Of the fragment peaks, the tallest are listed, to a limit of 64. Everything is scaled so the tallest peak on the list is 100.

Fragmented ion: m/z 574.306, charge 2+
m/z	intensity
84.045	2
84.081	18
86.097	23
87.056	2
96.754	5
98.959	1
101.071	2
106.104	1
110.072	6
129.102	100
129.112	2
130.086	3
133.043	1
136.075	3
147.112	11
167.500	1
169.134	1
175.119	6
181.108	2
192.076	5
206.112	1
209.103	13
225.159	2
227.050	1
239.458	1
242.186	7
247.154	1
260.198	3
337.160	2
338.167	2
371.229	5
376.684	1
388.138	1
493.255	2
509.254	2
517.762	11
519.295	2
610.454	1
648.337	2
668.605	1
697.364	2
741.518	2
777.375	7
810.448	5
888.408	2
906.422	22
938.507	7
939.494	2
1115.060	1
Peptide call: IKEEEMQIK
Probability correct: 99%
Modifications: none
Calculated mass: 1146.5955 Da
Bond coverage: 7 of 8
Residues the ladder does not order: M6-Q7
Annotated peaks:
129.10	y1-H2O
86.10	imm(L/I)
906.42	y7
84.08	imm(K-NH3)
147.11	y1
517.76	y8++
777.38	y6
242.19	b2
371.23	b3
130.09	y1-NH3
260.20	y2
888.41	b7
648.34	y5
101.07	imm(Q)
84.05	imm(E-H2O)
225.16	b2-NH3
509.25	y8-NH3++
519.30	y4

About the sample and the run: Species of origin: Trichoplax sp. H2. The sample: material: whole animals. The digesting enzyme was trypsin. MS/MS on Q Exactive, fragmentation by HCD.